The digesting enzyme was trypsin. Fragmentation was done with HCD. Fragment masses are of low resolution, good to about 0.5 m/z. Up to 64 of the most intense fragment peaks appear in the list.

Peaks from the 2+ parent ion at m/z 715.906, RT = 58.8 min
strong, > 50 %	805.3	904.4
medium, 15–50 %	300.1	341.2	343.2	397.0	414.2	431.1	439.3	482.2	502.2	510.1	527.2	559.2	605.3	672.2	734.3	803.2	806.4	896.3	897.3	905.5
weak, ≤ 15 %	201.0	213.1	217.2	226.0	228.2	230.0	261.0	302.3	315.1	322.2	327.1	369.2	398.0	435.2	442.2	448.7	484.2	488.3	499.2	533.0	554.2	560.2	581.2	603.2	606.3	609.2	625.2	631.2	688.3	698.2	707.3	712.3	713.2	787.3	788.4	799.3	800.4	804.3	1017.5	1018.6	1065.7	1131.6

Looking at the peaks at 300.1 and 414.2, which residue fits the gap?
Measured gap 114.1 versus residue mass 114.0: a match to asparagine (N).

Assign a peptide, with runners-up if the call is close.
{"ALDNLVAEGLLFR": "high, 99%"}

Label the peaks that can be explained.
805.3 y_7, 904.4 y_8, 605.3 y_5, 527.2 b_5, 806.4 y_7 isotope, 905.5 y_8 isotope, 414.2 b_4, 734.3 y_6, 300.1 b_3, 510.1 b_5-NH3, 397.0 b_4-NH3, 606.3 y_5 isotope, 499.2 a_5, 1017.5 y_9, 435.2 y_3, 787.3 y_7-H2O, 1131.6 y_10, 1018.6 y_9 isotope, 609.2 b_6-NH3, 322.2 y_2

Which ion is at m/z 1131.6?
The ion y_10 gives the peak at m/z 1131.6; it corresponds to the last 10 residues (NLVAEGLLFR), charge 1+.

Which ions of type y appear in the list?
y2, y3, y5, y6, y7, y8, y9 and y10.